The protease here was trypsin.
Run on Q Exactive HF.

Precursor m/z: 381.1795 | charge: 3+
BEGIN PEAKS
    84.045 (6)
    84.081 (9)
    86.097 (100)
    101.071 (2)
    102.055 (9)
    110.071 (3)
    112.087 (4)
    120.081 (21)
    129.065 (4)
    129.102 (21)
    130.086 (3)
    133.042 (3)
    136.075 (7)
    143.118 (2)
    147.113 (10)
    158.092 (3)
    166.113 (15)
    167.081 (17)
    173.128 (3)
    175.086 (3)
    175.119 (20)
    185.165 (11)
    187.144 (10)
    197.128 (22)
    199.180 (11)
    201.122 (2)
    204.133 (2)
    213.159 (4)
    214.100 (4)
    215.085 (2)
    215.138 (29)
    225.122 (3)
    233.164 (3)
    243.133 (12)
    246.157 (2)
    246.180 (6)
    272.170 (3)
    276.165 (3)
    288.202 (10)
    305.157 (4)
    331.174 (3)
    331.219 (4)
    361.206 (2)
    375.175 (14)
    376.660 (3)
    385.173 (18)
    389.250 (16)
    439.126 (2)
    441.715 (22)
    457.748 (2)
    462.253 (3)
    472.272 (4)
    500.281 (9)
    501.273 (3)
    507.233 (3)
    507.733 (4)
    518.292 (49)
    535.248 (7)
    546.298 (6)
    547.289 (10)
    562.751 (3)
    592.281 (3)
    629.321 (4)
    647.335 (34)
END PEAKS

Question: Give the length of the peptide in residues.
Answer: 8 residues in total.

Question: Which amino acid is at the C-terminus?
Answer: R, arginine.

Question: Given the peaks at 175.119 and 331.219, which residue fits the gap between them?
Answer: It works out to 156.100, which fits arginine (R) (residue mass 156.101).

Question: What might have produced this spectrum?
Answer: QMLC[Carbamidomethyl]YDRR
Conf.: 0.99

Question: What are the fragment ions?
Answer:
- Imm-Q-NH3, 84.045
- Imm-L/I, 86.097
- a1, 101.071
- Imm-R-NH3, 112.087
- Imm-C(cam), 133.042
- Imm-Y, 136.075
- y1-NH3, 158.092
- y2++, 166.113
- y1, 175.119
- y4++, 305.157
- y2, 331.219
- p-H2O+++, 375.175
- y5-NH3++, 376.660
- y5++, 385.173
- internal C[Carbamidomethyl]YD, 439.126
- y6++, 441.715
- y7++, 507.233
- y7++ iso1, 507.733
- y4-NH3, 592.281

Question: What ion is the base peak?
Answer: For m/z 86.097, the assignment is Imm-L/I: the immonium ion of leucine or isoleucine.

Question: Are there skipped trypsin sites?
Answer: 1; cleavage was missed after R7.

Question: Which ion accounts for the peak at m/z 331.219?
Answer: For m/z 331.219, the assignment is y2: the last 2 residues (RR), charge 1+.